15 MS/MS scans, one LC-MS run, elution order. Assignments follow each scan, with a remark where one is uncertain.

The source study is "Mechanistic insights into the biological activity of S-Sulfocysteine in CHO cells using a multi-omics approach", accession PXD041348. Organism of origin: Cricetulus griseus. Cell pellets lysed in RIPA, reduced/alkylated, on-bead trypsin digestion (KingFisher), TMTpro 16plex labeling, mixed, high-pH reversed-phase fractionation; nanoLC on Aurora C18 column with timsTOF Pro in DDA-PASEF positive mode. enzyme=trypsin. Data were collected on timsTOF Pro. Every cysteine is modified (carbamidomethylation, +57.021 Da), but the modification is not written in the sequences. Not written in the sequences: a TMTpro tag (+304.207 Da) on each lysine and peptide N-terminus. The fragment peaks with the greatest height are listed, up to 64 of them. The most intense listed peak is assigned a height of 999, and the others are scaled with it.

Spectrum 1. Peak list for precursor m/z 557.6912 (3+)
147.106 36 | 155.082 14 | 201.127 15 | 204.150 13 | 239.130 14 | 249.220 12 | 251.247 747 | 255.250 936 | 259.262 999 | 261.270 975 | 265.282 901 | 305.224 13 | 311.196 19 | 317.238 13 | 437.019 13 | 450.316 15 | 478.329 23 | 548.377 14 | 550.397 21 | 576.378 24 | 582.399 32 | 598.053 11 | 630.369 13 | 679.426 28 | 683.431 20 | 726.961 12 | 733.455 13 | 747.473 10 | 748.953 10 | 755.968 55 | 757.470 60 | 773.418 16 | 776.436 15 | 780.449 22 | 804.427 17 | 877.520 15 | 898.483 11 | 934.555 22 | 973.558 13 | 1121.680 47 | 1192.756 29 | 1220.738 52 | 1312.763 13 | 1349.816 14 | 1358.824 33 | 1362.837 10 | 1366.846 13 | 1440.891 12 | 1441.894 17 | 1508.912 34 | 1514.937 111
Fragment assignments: {"y2 +VK": 550.397, "y3 +E": 679.426, "y5 +PT": 877.520, "y6 +G": 934.555, "b5": 1121.680, "b6 +V": 1220.738, "a6": 1192.756}
Top candidate: KGPTEVK - 0.90
PTMs: only the fixed ones

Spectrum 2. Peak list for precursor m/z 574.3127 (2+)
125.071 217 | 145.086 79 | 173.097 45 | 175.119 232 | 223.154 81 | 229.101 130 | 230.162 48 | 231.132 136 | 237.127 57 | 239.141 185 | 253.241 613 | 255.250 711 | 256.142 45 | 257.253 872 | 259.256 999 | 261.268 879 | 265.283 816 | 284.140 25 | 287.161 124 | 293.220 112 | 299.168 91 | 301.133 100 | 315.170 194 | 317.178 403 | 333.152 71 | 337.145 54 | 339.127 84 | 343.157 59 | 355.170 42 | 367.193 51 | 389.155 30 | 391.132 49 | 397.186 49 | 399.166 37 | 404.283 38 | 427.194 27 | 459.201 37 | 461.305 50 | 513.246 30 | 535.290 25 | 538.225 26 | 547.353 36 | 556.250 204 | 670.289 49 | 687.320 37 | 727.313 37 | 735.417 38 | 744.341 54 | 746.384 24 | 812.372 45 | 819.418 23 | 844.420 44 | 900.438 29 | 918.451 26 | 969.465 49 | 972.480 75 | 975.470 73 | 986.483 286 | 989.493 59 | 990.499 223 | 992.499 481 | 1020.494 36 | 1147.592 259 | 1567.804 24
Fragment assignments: {"y1 +R": 175.119, "y5": 687.320, "y6 +G": 744.341, "b1 +V": 404.283, "b2 +G": 461.305, "y3-NH3": 459.201, "y4-NH3": 556.250, "y5-NH3": 670.289, "y6-NH3": 727.313, "a3": 547.353}
Top candidate: VGNPWDR - 0.80

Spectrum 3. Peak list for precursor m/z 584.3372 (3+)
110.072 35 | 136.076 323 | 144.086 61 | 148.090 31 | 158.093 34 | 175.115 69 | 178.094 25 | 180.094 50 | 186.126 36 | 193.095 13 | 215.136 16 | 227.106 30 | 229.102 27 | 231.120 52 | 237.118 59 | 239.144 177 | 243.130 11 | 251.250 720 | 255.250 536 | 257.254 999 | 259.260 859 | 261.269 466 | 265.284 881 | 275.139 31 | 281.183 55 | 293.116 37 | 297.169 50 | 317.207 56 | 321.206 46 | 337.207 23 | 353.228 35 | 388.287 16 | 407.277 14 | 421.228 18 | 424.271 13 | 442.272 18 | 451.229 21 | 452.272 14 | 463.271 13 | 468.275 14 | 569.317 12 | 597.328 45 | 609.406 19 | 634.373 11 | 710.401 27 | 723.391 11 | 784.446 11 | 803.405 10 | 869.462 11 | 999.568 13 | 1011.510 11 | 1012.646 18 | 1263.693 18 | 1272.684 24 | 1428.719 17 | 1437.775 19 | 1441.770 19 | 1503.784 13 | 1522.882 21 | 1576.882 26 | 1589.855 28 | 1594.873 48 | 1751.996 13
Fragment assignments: {"y3 +FER": 451.229, "y4^2+ +K": 442.272, "b1 +Y": 468.275, "b2 +E": 597.328, "b3 +L": 710.401, "b8": 1576.882, "y1-NH3": 158.093, "a2": 569.317, "Y immonium": 136.076}
Top candidate: YELTGKFER - 0.90
PTMs: only the fixed ones

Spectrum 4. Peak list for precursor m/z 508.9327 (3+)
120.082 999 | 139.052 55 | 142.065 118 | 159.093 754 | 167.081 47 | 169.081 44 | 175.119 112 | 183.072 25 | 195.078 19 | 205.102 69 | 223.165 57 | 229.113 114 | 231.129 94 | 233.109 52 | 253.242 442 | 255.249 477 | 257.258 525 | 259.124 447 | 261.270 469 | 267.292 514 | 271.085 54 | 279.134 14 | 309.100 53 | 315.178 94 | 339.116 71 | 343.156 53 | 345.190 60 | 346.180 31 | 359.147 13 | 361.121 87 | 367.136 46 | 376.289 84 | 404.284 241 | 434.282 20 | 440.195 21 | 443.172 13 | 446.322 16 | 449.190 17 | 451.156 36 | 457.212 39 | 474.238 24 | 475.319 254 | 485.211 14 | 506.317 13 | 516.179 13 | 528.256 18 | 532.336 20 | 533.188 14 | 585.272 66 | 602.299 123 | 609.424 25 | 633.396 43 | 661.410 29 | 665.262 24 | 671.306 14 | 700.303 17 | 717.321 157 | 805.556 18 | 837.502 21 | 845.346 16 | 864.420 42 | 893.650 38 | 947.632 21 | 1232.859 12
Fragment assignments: {"y1 +R": 175.119, "y3 +NG": 346.180, "y4 +Q": 474.238, "y5 +Q": 602.299, "y6 +D": 717.321, "b1 +V": 404.284, "b2 +A": 475.319, "b3 +W": 661.410, "y4-NH3": 457.212, "y4-NH3^2+": 229.113, "y5-NH3": 585.272, "y6-NH3": 700.303, "a1": 376.289, "a3": 633.396, "F immonium": 120.082, "W immonium": 159.093}
Top candidate: VAWFDQQNGR - 0.99
PTMs: only the fixed ones | Source protein: H1.10 linker histone (LOC113836998, A0A8C2M9P6) | Residues: 76-85 | Species: Cricetulus griseus

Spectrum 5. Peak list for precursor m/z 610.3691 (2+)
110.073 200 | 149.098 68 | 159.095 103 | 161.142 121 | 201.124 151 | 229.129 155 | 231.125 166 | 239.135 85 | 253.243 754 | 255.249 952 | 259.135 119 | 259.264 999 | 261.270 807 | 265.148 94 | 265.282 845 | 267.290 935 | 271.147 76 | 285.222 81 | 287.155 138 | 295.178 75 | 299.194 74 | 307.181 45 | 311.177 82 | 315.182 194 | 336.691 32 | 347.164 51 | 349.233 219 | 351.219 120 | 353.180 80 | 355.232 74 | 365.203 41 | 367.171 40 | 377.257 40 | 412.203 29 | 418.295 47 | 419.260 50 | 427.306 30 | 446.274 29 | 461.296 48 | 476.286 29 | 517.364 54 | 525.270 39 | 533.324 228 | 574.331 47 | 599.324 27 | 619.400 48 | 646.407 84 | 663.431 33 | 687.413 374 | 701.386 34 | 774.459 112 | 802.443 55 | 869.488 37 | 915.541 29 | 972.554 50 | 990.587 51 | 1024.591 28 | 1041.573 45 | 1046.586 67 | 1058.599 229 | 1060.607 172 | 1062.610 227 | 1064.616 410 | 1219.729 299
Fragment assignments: {"y4": 446.274, "y5 +Q": 574.331, "y6 +I": 687.413, "y7 +D": 802.443, "b1 +L": 418.295, "b2 +D": 533.324, "b3 +I": 646.407, "b4 +Q": 774.459, "y3-H2O": 315.182, "p": 1219.729}
Top candidate: LDIQLASR - 0.90
PTMs: only the fixed ones | Source protein: COMM domain containing 2 (Commd2, G3IA75) | Residues: 131-138 | Species: Cricetulus griseus

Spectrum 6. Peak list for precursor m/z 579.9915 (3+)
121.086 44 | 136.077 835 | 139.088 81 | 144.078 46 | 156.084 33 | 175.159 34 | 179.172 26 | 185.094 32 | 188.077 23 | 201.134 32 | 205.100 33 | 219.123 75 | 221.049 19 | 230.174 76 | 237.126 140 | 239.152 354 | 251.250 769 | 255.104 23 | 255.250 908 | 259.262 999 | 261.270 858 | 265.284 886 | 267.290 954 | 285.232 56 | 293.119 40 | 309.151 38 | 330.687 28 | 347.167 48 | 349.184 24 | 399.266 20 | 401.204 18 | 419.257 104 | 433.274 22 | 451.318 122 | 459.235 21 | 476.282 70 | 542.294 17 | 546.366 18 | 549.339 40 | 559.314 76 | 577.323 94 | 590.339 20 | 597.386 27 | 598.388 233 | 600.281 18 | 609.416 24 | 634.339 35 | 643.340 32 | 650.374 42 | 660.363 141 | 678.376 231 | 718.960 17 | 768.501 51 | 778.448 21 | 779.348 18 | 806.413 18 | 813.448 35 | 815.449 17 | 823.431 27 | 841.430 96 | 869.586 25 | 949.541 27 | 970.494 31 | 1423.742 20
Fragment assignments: {"y1 +K": 451.318, "y2 +F": 598.388, "y4 +GI": 768.501, "y9^2+": 660.363, "b1 +N": 419.257, "b2 +G": 476.282, "b3 +T": 577.323, "b4 +T": 678.376, "b5 +Y": 841.430, "b6 +E": 970.494, "b3-H2O": 559.314, "b5-H2O": 823.431, "a3": 549.339, "a5": 813.448, "Y immonium": 136.077}
Top candidate: NGTTYEGIFK - 0.99
PTMs: only the fixed ones

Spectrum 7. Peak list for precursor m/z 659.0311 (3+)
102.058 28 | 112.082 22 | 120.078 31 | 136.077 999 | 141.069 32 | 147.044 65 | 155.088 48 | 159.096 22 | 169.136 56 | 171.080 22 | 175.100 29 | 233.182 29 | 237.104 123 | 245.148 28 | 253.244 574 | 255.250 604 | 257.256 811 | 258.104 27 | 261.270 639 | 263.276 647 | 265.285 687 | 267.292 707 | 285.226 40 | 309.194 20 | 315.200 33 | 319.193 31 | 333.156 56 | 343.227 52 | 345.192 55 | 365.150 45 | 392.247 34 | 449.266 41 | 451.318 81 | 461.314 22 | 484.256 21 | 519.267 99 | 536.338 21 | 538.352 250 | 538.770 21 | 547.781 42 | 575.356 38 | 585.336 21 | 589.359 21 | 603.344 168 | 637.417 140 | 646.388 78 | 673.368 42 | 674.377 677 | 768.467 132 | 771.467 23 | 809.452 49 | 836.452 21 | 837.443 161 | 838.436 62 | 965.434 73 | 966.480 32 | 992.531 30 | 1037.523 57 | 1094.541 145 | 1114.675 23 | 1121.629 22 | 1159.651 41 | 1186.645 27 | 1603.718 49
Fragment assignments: {"y1 +K": 451.318, "y2 +S": 538.352, "y3 +V": 637.417, "y4 +M": 768.467, "b1 +S": 392.247, "b2 +G": 449.266, "b4 +PG": 603.344, "b5 +A": 674.377, "b6 +Y": 837.443, "b7 +E": 966.480, "b8 +A": 1037.523, "b9 +G": 1094.541, "y8-NH3": 1121.629, "b4-H2O": 585.336, "a5": 646.388, "a6": 809.452, "Y immonium": 136.077}
Top candidate: SGPGAYEAGIMVSK - 0.99
PTMs: only the fixed ones

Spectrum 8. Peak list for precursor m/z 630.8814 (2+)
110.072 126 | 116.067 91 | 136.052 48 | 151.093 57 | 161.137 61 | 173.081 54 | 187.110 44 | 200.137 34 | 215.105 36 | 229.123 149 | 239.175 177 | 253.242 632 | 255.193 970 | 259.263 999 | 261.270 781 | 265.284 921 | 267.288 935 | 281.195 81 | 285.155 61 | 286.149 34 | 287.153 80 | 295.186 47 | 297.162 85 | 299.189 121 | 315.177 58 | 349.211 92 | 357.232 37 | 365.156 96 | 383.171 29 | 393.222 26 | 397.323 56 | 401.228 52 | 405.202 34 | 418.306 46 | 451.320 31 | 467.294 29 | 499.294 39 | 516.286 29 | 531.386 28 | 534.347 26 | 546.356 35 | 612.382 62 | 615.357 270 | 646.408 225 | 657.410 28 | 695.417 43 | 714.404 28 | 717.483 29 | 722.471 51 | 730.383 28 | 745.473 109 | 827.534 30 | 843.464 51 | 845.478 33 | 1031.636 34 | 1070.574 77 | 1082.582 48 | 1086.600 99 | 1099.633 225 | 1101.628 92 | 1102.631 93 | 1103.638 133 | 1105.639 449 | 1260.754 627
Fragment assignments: {"y4": 516.286, "y5 +V": 615.357, "y6 +D": 730.383, "y7 +L": 843.464, "b1 +L": 418.306, "b2 +L": 531.386, "b3 +D": 646.408, "b4 +V": 745.473, "y2-NH3": 286.149, "a4": 717.483, "p": 1260.754}
Top candidate: LLDVVNQR - 0.90
PTMs: only the fixed ones

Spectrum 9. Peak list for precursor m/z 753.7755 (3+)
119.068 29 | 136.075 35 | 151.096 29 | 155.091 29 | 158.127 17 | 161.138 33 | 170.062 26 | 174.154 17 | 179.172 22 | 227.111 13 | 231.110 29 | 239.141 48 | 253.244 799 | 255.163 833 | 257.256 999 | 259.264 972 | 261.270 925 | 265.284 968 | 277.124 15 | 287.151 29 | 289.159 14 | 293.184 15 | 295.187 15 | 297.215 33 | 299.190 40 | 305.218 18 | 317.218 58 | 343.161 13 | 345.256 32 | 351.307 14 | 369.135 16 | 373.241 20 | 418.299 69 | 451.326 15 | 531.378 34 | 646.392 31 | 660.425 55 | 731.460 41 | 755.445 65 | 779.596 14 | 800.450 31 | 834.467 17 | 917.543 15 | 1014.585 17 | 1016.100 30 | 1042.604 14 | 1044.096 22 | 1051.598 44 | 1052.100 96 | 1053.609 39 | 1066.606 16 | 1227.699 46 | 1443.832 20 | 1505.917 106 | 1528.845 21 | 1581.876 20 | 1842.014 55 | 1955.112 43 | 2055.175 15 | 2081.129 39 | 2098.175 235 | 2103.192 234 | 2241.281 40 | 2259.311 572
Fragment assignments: {"y1 +K": 451.326, "y7": 1528.845, "y8^2+ +A": 800.450, "y10 +LE": 1842.014, "b1 +I": 418.299, "b2 +L": 531.378, "b3 +E": 660.425, "b4 +A": 731.460, "b5 +W": 917.543, "y8-H2O": 1581.876, "p": 2259.311}
Top candidate: ILEAWDTNEKK - 0.90
PTMs: only the fixed ones | Source protein: Serine/threonine-protein phosphatase 6 regulatory subunit 3 isoform X1 (Ppp6r3, A0A9J7JKW5) | Residues: 437-447 | Species: Cricetulus griseus

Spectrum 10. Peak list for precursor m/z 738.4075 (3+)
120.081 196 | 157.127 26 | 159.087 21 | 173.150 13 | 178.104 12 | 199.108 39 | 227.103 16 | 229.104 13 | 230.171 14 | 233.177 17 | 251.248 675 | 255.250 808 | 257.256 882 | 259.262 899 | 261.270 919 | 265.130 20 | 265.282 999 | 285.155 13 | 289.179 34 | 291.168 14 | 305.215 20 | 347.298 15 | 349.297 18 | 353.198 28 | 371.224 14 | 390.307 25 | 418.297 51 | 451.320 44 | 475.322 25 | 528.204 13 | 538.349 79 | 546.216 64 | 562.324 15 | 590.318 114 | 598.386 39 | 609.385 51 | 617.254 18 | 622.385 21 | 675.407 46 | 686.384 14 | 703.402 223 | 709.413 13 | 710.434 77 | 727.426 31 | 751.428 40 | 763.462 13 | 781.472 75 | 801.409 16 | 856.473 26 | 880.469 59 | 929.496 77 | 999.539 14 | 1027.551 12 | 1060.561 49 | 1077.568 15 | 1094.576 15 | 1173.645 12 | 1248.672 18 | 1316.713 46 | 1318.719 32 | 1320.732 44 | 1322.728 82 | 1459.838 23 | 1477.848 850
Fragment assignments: {"y1 +K": 451.320, "y2 +S": 538.349, "y3 +A": 609.385, "y4 +T": 710.434, "y5 +A": 781.472, "b3 +NGN": 590.318, "b4 +L": 703.402, "b6 +PE": 929.496, "y5-H2O": 763.462, "a3": 562.324, "a4": 675.407, "F immonium": 120.081, "tag ion": 305.215}
Top candidate: NGNLPEFGDAIATASK - 0.90
PTMs: only the fixed ones | Source protein: Talin 1 (Tln1, A0A8C2QN44) | Residues: 1416-1431 | Species: Cricetulus griseus

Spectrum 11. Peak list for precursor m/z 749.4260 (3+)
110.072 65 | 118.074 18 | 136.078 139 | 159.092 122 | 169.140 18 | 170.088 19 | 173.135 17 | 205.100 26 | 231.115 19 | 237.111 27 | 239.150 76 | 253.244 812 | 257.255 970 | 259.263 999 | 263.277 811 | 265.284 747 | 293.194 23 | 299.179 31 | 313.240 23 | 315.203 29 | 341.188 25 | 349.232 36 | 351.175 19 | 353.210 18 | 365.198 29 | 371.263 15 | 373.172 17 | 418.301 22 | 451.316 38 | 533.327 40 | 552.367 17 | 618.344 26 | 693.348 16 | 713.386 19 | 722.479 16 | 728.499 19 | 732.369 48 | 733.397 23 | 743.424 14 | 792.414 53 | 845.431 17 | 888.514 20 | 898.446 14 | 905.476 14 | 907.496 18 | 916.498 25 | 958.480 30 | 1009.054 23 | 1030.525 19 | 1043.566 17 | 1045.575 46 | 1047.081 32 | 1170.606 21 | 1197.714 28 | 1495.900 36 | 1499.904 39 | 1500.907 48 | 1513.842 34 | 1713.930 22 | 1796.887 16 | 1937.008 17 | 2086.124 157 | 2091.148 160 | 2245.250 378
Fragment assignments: {"y1 +K": 451.316, "y6": 1513.842, "y8 +AE": 1713.930, "b1 +L": 418.301, "b2 +D": 533.327, "b4 +AE": 733.397, "b6-H2O": 1030.525, "p-H2O^3+": 743.424, "W immonium": 159.092}
Top candidate: LDAEWEEWKK - 0.90
PTMs: only the fixed ones

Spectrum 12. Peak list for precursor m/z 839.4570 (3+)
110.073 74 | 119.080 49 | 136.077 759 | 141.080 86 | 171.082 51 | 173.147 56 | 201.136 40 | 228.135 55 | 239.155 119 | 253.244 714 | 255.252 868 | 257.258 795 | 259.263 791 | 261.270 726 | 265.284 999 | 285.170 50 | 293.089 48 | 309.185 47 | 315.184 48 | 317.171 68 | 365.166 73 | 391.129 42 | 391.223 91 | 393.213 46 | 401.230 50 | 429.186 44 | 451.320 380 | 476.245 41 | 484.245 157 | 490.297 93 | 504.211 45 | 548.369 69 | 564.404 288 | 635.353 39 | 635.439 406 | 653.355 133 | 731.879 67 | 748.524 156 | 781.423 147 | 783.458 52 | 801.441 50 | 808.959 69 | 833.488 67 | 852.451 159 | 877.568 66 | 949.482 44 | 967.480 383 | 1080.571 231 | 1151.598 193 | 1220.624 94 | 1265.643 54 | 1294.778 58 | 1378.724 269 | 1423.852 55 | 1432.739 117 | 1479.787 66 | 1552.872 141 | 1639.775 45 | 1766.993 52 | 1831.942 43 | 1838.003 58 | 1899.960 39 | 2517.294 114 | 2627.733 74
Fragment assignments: {"y1 +K": 451.320, "y2 +I": 564.404, "y3 +A": 635.439, "y4 +I": 748.524, "y5 +E": 877.568, "b2 +AN": 490.297, "b3 +Y": 653.355, "b4 +Q": 781.423, "b5 +A": 852.451, "b6 +D": 967.480, "b7 +L": 1080.571, "b8 +A": 1151.598, "b9 +N": 1265.643, "b10 +I": 1378.724, "b11 +T": 1479.787, "b3-H2O": 635.353, "b6-H2O": 949.482, "internal-TCE": 391.129, "internal-ITCE": 504.211, "Y immonium": 136.077}
Top candidate: ANYQADLANITCEIAIK - 0.99
PTMs: only the fixed ones

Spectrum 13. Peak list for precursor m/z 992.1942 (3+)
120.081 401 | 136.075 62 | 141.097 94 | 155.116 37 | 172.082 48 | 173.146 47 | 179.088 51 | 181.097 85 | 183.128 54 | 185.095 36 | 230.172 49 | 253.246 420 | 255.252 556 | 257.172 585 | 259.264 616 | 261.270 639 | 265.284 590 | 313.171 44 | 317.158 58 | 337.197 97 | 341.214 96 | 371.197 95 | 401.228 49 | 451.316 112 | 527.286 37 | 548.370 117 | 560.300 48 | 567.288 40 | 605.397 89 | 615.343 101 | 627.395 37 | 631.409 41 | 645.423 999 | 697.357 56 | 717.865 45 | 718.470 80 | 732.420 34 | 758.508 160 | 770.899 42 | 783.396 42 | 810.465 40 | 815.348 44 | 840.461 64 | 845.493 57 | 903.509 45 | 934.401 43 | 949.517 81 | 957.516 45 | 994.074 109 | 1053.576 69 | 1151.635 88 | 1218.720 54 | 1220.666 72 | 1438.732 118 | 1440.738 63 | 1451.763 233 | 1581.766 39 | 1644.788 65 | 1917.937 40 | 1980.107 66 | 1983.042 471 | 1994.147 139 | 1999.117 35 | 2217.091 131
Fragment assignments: {"y1 +K": 451.316, "y2 +P": 548.370, "y3 +P": 645.423, "y4 +L": 758.508, "b2 +YF": 615.343, "b5 +PAG": 840.461, "b7 +NV": 1053.576, "b11": 1451.763, "b17": 2217.091, "F immonium": 120.081, "Y immonium": 136.075}
Top candidate: YFPAGNVVNQGFFEENVLPPK - 0.90
PTMs: only the fixed ones

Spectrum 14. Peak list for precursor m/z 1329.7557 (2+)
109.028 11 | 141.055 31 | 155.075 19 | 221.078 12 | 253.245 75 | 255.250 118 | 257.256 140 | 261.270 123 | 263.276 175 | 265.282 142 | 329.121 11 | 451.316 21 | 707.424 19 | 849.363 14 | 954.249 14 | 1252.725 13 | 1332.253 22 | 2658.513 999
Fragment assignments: {"y1 +K": 451.316, "y8": 1252.725, "b4": 707.424, "p": 2658.513}
Top candidate: TSTILGDITSIPELADYIK - 0.60

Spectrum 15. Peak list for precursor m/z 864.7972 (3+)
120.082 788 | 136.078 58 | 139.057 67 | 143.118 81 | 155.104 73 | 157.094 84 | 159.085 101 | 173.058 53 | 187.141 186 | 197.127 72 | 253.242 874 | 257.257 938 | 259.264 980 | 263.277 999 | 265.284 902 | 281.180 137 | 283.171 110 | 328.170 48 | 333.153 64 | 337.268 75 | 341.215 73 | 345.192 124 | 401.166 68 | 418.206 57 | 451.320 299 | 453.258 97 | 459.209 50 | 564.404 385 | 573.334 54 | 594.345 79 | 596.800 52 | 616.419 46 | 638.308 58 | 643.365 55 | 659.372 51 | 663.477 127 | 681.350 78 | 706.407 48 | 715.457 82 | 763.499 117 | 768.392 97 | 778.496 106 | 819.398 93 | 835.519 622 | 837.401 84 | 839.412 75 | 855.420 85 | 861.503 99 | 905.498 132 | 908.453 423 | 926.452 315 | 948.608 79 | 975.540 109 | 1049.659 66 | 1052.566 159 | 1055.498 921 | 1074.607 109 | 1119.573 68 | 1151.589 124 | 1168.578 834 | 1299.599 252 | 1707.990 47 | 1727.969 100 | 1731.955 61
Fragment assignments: {"y1 +K": 451.320, "y2 +I": 564.404, "y3 +V": 663.477, "y4 +D": 778.496, "y5 +G": 835.519, "y6 +I": 948.608, "y7 +T": 1049.659, "b4": 681.350, "b5 +S": 768.392, "b6 +S": 855.420, "b7 +A": 926.452, "b8 +E": 1055.498, "b9 +L": 1168.578, "b10 +M": 1299.599, "b6-H2O": 837.401, "b7-H2O": 908.453, "F immonium": 120.082}
Top candidate: GGDFSSAELMMLTIGDVIK - 0.99
PTMs: only the fixed ones | Source protein: Elongator complex protein 3 (Elp3, G3I6L2) | Residues: 15-33 | Species: Cricetulus griseus